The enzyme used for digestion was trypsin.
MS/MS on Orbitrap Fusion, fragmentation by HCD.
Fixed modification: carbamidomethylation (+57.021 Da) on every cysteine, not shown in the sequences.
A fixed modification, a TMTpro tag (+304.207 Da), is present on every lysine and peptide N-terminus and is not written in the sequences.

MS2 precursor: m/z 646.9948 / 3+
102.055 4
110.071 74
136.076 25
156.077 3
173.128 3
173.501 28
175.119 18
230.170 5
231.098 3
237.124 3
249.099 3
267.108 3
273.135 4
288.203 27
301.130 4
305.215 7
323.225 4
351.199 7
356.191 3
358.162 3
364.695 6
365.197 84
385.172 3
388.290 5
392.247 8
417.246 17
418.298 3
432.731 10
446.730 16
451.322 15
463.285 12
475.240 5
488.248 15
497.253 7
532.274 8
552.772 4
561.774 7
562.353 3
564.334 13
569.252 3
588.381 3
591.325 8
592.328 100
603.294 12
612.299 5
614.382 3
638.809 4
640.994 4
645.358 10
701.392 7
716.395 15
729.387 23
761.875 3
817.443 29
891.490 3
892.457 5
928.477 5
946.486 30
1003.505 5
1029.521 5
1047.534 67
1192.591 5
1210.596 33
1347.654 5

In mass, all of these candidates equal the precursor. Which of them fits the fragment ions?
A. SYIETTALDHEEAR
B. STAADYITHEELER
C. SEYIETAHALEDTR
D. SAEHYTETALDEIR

Answer: D, SAEHYTETALDEIR. b and y ions matched to peaks: 2 for A, 5 for B, 2 for C and 22 for D.

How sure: high, 99%
Peak identities: 175.119 is y1, 288.203 is y2, 417.246 is y3, 532.274 is y4, 645.358 is y5, 716.395 is y6, 817.443 is y7, 946.486 is y8, 1047.534 is y9, 1210.596 is y10, 1347.654 is y11, 392.247 is b1, 463.285 is b2, 592.328 is b3, 729.387 is b4, 365.197 is b4(2+), 892.457 is b5, 446.730 is b5(2+), 497.253 is b6(2+), 561.774 is b7(2+), 612.299 is b8(2+), 761.875 is b11(2+), 928.477 is y8-H2O, 1029.521 is y9-H2O, 1192.591 is y10-H2O, 356.191 is b4-H2O(2+), 488.248 is b6-H2O(2+), 552.772 is b7-H2O(2+), 603.294 is b8-H2O(2+), 638.809 is b9-H2O(2+), 564.334 is a3, 701.392 is a4, 640.994 is parent-H2O(3+), 231.098 is internal TE, 249.099 is internal EH-H2O, 267.108 is internal EH, 273.135 is internal HY-CO, 301.130 is internal HY, 358.162 is internal LDE, 102.055 is immonium E, 110.071 is immonium H, 136.076 is immonium Y, 305.215 is tag ion